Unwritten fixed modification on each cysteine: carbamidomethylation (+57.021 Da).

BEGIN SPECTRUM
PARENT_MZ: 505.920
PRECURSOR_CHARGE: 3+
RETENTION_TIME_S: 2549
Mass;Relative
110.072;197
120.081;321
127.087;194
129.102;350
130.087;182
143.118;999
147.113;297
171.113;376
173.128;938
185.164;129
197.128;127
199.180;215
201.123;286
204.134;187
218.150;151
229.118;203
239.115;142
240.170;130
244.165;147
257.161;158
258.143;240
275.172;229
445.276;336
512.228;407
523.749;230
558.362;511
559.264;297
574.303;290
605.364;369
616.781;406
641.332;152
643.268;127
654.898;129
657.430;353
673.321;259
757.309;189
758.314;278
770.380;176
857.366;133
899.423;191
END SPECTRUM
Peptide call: GLLDAFEEHQATGK - 98%
Mods: none | Calculated monoisotopic mass: 1514.7365 Da | Explained intensity: 42% | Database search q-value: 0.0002 | Neutral mass: 1514.738 Da
What each peak is: 110.07 imm. H; 120.08 imm. F; 129.10 y1-H2O; 130.09 y1-NH3; 143.12 a2; 147.11 y1; 171.11 b2; 204.13 y2; 523.75 y9^2; 559.26 y10^2; 616.78 y11^2; 641.33 y6; 673.32 y12^2; 770.38 y7; 899.42 y8
Looks chimeric with: HTLCMNVVLGIQK [z=3] - 239.12 b2; 275.17 y2; 445.28 y4; 512.23 b4; 558.36 y5; 643.27 b5; 657.43 y6; 757.31 b6

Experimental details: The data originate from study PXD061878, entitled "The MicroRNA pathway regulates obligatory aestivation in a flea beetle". The specimen is from Psylliodes chrysocephalus. Sample details: material: whole body, adult females (pool of 4). enzyme=trypsin. Which instrument and fragmentation? Q Exactive and HCD.